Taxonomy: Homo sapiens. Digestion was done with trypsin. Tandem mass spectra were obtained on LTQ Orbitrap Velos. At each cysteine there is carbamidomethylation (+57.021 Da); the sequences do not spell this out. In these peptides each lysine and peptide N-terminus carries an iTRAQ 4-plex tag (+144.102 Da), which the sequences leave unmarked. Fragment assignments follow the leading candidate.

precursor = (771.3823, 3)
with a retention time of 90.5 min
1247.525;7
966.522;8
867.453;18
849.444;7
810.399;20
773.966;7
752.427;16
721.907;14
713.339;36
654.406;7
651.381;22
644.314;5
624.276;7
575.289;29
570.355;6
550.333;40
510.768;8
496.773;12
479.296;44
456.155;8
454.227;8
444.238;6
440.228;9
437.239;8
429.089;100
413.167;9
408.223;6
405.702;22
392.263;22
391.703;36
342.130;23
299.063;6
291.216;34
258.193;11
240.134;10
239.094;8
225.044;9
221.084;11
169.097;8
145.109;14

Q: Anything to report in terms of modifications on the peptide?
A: Yes (phosphorylation on S5).

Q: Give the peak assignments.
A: y3+ (479.296) | y4+ (550.333) | b5-H3PO4+ (713.339) | y1+ (291.216) | y5+ (651.381) | y2+ (392.263) | b6-H3PO4+ (810.399) | y7+ (867.453) | y6+ (752.427) | whole tag (145.109) | b1+ (258.193) | y8+ (966.522) | PPLE internal (437.239) | y7-H2O+ (849.444) | b4+ (644.314)

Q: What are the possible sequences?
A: IPCES(+79.97)PPLEVVDTTASTK (prob. 99%)

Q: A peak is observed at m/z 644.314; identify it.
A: m/z 644.314 is b4+: the first 4 residues (IPCE), charge 1+.

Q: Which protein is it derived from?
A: Proliferation marker protein Ki-67 (MKI67, P46013), residues 2704 to 2721.

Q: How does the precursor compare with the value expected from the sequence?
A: -0.5 ppm, based on a calculated m/z of 771.3827.